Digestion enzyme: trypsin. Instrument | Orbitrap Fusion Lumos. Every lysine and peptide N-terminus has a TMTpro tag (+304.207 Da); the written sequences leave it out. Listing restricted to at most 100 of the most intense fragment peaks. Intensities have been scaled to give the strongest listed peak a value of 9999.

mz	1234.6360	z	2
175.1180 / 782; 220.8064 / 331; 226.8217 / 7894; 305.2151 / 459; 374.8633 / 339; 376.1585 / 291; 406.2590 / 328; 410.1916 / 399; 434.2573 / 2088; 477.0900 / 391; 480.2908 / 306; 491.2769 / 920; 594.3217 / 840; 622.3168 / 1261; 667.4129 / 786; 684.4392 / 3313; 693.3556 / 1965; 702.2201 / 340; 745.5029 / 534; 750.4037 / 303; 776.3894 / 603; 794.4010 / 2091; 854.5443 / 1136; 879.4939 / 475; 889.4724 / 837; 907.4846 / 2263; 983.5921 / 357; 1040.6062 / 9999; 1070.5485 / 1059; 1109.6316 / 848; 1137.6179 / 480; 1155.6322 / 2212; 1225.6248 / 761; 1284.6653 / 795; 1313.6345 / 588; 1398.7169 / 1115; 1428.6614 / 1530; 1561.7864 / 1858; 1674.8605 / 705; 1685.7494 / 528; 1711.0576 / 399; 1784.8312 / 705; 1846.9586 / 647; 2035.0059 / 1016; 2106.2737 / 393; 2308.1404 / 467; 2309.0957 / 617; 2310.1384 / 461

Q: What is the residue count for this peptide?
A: 20 residues in total.

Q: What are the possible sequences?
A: EGMATIYNEN(deam)GEAVPVTVLR
Assignment confidence: 0.99
Alternative assignments: n/a

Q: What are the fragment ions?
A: 175.1180 -> y1 | 684.4392 -> y6 | 854.5443 -> y8 | 983.5921 -> y9 | 1040.6062 -> y10 | 1155.6322 -> y11 | 1284.6653 -> y12 | 1398.7169 -> y13 | 1561.7864 -> y14 | 1674.8605 -> y15 | 1846.9586 -> y17 | 2035.0059 -> y19 | 434.2573 -> b1 | 491.2769 -> b2 | 622.3168 -> b3 | 693.3556 -> b4 | 794.4010 -> b5 | 907.4846 -> b6 | 1070.5485 -> b7 | 1313.6345 -> b9 | 1428.6614 -> b10 | 1685.7494 -> b13 | 1784.8312 -> b14 | 667.4129 -> y6-NH3 | 1137.6179 -> y11-H2O | 776.3894 -> b5-H2O | 889.4724 -> b6-H2O | 406.2590 -> a1 | 594.3217 -> a3 | 879.4939 -> a6 | 1225.6248 -> p-H2O++ | 305.2151 -> tag ion

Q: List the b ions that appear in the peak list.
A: b1, b2, b3, b4, b5, b6, b7, b9, b10, b13 and b14.